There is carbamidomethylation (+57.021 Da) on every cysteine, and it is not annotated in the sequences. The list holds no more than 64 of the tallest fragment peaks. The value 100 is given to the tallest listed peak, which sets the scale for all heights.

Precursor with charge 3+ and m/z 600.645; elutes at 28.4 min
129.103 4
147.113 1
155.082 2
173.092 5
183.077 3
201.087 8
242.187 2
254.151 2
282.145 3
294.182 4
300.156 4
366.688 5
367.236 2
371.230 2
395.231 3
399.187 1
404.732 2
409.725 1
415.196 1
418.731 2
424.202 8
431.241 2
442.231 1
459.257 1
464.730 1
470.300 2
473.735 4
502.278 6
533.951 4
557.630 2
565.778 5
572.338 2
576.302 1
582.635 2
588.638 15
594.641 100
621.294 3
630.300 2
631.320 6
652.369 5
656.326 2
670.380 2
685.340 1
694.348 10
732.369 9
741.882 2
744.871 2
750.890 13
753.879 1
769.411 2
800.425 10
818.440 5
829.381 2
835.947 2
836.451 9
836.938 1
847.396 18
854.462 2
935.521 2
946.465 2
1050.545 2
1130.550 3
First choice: EAVLKEPSVDTEAHFK
Assignment confidence: 0.99
Modifications: none
Intensity explained: 88%
Cleavages seen: 14 of 15
Annotation:
mz,ion
147.113,y1+
294.182,y2+
431.241,y3+
502.278,y4+
631.320,y5+
732.369,y6+
366.688,y6++
847.396,y7+
424.202,y7++
946.465,y8+
473.735,y8++
1130.550,y10+
565.778,y10++
630.300,y11++
694.348,y12++
750.890,y13++
800.425,y14++
533.951,y14+++
835.947,y15++
557.630,y15+++
201.087,b2+
300.156,b3+
670.380,b6+
854.462,b8+
753.879,b14++
129.103,y1-H2O+
829.381,y7-H2O+
415.196,y7-H2O++
464.730,y8-H2O++
621.294,y11-H2O++
741.882,y13-H2O++
183.077,b2-H2O+
282.145,b3-H2O+
395.231,b4-H2O+
652.369,b6-H2O+
836.451,b8-H2O+
418.731,b8-H2O++
935.521,b9-H2O+
1050.545,b10-H2O+
576.302,b11-H2O++
744.871,b14-H2O++
173.092,a2+
594.641,p-H2O+++
242.187,int(LK)
371.230,int(LKE)
399.187,int(PSVD)
442.231,int(KEPS)
470.300,int(VLKE)

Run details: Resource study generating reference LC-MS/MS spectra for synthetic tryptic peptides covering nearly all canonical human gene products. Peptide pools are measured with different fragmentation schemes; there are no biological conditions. Conditions of this sample: run type: standard. Peptides were fragmented with HCD. The peptides are synthetic standards.